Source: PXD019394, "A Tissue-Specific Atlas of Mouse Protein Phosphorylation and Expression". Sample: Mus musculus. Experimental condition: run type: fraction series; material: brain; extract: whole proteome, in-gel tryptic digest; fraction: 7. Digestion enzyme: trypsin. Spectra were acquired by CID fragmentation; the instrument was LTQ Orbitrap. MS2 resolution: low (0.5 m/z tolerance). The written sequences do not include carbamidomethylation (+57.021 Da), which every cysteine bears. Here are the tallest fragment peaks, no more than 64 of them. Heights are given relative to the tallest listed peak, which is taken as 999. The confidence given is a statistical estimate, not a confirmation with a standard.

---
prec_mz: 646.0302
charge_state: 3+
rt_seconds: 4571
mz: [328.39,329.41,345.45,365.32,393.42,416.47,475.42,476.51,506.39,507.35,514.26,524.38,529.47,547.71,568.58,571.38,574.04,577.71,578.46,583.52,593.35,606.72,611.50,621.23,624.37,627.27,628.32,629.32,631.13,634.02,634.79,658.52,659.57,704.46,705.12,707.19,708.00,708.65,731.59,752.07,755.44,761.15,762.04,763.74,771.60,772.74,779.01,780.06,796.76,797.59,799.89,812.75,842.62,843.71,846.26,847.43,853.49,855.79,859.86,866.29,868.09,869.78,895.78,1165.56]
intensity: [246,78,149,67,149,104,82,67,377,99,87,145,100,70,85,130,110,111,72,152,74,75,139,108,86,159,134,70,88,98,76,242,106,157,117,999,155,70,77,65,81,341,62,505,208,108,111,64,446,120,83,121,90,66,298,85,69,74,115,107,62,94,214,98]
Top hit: EPALLPGSEAEAIELAVVK (90%)
Modified residues: none
Chemical formula: C87H146N20O29
Monoisotopic mass: 1935.0565 Da
Error: +6.4 ppm
Share of listed intensity explained: 57%
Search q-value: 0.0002
Species: Mus musculus
Precursor neutral mass: 1935.069 Da
Order not fixed by the main ion series: E1-P2, A3-L4, P6-E11, I13-E14, V18-K19
What each peak is:
m/z 345.45: y3
m/z 416.47: y4
m/z 529.47: y5
m/z 771.60: y7
m/z 842.62: y8
m/z 707.19: y14^2
m/z 763.74: y15^2
m/z 855.79: y17^2
m/z 524.38: b5
m/z 547.71: b11^2
m/z 1165.56: b12
m/z 583.52: b12^2
m/z 704.46: b14^2
m/z 761.15: b15^2
m/z 796.76: b16^2
m/z 846.26: b17^2
m/z 328.39: y3-NH3
m/z 506.39: b5-H2O
m/z 631.13: b13-H2O^2
m/z 752.07: b15-H2O^2
m/z 593.35: a6
m/z 658.52: y6 or y13^2
m/z 507.35: b5-H2O iso1
m/z 772.74: y7 iso1